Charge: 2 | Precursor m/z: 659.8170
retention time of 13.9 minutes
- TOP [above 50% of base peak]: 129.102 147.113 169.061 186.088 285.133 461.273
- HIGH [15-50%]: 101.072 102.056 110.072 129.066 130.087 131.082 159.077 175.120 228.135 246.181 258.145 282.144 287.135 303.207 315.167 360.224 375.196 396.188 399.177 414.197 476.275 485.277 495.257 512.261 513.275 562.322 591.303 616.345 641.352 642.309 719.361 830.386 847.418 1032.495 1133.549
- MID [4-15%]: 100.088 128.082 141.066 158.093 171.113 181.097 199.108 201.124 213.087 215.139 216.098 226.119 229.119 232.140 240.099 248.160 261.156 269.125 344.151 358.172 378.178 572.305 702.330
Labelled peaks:
147.113	y1 +K
246.181	y2 +V
476.275	y4 +TE
591.303	y5 +D
719.361	y6 +Q
847.418	y7 +Q
1032.495	y9 +GQ
1133.549	y10 +T
186.088	b2 +GQ
287.135	b3 +T
344.151	b4 +G
129.102	y1-H2O
130.087	y1-NH3
702.330	y6-NH3
830.386	y7-NH3
169.061	b2-NH3
269.125	b3-H2O
158.093	a2
101.072	imm(Q)
102.056	imm(E)
Assignment: GQTGQQQDTEVK - very high, 99%
PTMs: none | Monoisotopic mass: 1317.6161 Da | Precursor mass error: +2.6 ppm | Share of listed intensity explained: 42% | Cleavages seen: 9 of 11 | Order taken from the database: G1-Q2, T9-E10

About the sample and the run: The study's record names Caenorhabditis elegans and Homo sapiens. Digest: trypsin. Mass spectrometer: Q Exactive HF. Fragmentation method: HCD.